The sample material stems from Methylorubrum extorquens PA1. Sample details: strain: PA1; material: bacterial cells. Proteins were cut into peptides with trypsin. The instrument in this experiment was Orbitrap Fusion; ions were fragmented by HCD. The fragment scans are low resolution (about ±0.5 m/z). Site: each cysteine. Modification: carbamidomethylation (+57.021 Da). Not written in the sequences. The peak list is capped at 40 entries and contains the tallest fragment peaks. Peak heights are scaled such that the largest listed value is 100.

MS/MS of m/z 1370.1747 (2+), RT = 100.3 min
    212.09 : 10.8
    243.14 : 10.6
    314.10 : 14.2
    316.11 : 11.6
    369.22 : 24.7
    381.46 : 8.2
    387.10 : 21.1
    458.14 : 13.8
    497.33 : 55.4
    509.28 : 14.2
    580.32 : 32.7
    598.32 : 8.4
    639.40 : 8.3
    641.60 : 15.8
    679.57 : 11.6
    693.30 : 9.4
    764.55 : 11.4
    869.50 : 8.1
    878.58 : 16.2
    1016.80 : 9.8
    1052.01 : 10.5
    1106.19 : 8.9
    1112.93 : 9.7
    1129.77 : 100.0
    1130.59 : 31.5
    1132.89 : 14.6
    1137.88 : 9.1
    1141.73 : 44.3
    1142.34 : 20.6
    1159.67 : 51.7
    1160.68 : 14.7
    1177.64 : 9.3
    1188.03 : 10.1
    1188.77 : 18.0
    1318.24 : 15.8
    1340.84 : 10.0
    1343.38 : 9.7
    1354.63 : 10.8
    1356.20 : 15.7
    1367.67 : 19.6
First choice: (fo)-ADTAAPNGNGAQGQDLAPAINALAQYAK, probability 40%
Measured neutral mass: 2738.335 Da
Fragment assignments:
316.11: b3
369.22: b4-H2O
387.10: b4
458.14: b5
509.28: y4
580.32: y5
693.30: y6
764.55: y7
878.58: y8
1141.73: y23++ or y11-H2O
1159.67: y11
1160.68: y11 iso1